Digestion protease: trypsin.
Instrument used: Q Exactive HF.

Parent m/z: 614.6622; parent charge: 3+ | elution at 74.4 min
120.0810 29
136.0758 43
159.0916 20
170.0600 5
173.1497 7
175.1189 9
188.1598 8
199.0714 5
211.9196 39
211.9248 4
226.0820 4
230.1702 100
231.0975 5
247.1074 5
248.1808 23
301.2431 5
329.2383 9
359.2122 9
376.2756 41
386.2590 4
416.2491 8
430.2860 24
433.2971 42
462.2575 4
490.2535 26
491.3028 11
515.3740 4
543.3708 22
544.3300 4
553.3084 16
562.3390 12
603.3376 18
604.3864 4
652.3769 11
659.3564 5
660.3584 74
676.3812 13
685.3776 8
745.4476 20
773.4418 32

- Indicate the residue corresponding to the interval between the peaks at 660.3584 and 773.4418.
  Observed difference: 113.0834. Matching residue: leucine or isoleucine (L/I). Residue mass: 113.0841.

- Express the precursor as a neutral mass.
  From (m/z − 1.00728) × 3 we get 1840.965 Da.

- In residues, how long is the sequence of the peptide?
  Peptide length = 12 residues.

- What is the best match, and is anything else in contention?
  [TMT6plex]-EMLGLYTENEGK[TMT6plex]
Reliability: high

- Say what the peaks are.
  imm. Y (136.0758); tag ion (230.1702); internal TE (231.0975); b1 (359.2122); y1 (376.2756); y2 (433.2971); a2 (462.2575); b2 (490.2535); y3-H2O (544.3300); y3 (562.3390); b3 (603.3376); y4-NH3 (659.3564); b4 (660.3584); y4 (676.3812); a5 (745.4476); b5 (773.4418)

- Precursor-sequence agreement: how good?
  Theory gives m/z 614.6622; the error is then +0.1 ppm.